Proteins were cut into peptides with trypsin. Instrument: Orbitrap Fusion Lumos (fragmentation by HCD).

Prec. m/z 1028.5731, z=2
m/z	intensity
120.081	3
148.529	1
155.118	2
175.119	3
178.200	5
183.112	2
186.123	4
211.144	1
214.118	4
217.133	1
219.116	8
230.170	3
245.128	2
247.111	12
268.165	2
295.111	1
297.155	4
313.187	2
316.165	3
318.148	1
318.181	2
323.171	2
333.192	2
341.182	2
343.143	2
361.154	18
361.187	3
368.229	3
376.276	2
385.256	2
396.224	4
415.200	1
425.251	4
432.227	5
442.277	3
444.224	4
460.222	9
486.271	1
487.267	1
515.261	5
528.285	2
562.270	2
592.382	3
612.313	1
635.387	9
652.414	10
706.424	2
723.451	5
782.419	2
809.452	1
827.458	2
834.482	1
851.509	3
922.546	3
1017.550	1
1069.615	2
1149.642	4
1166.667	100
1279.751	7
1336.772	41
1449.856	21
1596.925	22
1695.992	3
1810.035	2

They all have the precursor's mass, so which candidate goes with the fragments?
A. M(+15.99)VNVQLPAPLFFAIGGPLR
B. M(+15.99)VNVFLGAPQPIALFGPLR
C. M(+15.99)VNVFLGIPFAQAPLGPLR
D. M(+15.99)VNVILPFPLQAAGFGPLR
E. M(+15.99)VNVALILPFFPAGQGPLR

C, i.e. M(+15.99)VNVFLGIPFAQAPLGPLR.

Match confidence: confident
Assigned peaks:
175.119 y1
385.256 y3
442.277 y4
652.414 y6
723.451 y7
851.509 y8
922.546 y9
1069.615 y10
1166.667 y11
1279.751 y12
1336.772 y13
1449.856 y14
1596.925 y15
1695.992 y16
1810.035 y17
247.111 b2
361.154 b3
460.222 b4
368.229 y3-NH3
425.251 y4-NH3
635.387 y6-NH3
706.424 y7-NH3
834.482 y8-NH3
1149.642 y11-NH3
183.112 b2-CH4SO
297.155 b3-CH4SO
343.143 b3-H2O
396.224 b4-CH4SO
219.116 a2
432.227 a4
186.123 internal VN-CO
211.144 internal IP
214.118 internal VN
217.133 internal PF-CO
245.128 internal PF
268.165 internal GIP
313.187 internal VNV
316.165 internal PFA
318.181 internal FLG
361.187 internal NVF
444.224 internal PFAQ
515.261 internal PFAQA
612.313 internal PFAQAP
120.081 immonium F